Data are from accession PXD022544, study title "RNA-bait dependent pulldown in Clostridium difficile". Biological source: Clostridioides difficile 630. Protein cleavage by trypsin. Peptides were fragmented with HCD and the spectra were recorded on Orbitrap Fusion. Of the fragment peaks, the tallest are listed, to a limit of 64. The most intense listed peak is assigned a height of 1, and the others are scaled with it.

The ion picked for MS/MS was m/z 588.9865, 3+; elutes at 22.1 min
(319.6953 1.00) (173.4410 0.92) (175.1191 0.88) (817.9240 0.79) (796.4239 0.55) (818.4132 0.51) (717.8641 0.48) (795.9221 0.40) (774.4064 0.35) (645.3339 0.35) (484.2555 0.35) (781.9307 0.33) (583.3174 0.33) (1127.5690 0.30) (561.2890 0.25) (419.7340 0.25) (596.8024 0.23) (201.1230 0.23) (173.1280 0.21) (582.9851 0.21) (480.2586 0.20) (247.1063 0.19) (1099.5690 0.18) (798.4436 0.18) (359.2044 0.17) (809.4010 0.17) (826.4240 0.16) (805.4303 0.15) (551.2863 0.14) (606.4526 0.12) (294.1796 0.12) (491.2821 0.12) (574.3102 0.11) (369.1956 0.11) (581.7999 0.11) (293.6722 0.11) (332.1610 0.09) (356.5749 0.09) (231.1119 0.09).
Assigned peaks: 175.1191 = y1 +R; 369.1956 = y3 +GH; 319.6953 = y5++ +IR; 419.7340 = y7++ +AE; 484.2555 = y8++ +E; 826.4240 = y15++; 201.1230 = b2 +IS; 798.4436 = b8; 1127.5690 = b11 +EAE; 795.9221 = b15++; 717.8641 = y13-NH3++; 774.4064 = y14-NH3++; 817.9240 = y15-NH3++; 173.1280 = a2; 1099.5690 = a11; 582.9851 = prec-H2O+++; 583.3174 = prec-NH3+++; 796.4239 = b15++ isotope
Best match: ISLGGVRDEAEIRGHR
Conf.: 90%
Modified residues: none
Elemental formula: C73H125N27O24
Explained intensity: 60%
Bonds covered: 7 of 15
Organism: Clostridioides difficile